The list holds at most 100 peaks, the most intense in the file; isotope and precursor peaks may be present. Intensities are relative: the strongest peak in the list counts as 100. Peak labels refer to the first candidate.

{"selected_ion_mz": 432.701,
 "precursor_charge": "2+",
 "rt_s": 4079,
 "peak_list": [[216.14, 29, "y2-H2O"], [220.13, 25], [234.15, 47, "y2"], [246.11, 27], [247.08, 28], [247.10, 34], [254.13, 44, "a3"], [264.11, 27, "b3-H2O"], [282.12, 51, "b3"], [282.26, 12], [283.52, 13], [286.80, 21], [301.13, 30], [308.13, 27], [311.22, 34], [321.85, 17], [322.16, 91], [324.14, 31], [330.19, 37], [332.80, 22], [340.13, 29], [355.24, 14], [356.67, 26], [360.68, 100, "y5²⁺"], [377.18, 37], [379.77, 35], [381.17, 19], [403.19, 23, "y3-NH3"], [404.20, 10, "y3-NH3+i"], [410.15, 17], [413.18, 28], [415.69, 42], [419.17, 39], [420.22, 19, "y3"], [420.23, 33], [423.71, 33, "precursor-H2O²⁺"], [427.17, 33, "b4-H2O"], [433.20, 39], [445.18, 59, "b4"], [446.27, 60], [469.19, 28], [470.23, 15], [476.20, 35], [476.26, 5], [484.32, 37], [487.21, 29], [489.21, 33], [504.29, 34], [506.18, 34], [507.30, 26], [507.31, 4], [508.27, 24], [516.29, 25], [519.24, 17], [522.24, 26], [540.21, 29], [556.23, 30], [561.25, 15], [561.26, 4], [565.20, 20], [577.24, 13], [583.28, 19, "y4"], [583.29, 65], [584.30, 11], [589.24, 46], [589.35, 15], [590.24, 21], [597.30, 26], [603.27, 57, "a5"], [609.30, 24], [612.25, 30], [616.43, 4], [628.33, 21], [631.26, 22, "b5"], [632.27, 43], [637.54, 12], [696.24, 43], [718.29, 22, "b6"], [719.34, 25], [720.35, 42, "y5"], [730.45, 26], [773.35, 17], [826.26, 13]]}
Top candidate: GSHYWSK
Confidence: 95%
Modified residues: none; Backbone bonds with an ion: 5 of 6; Measured neutral mass: 863.387 Da; Peptide ends: one end was not made by the enzyme; Stretches of unproven order: G1-S2

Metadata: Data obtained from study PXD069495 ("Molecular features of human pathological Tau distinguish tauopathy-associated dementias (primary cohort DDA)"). The sample under study is from Homo sapiens. Sample details: material: cerebral cortex; clinical group: chronic traumatic encephalopathy; extract: sarkosyl-insoluble fraction. The digestion used trypsin. Which instrument? timsTOF Pro.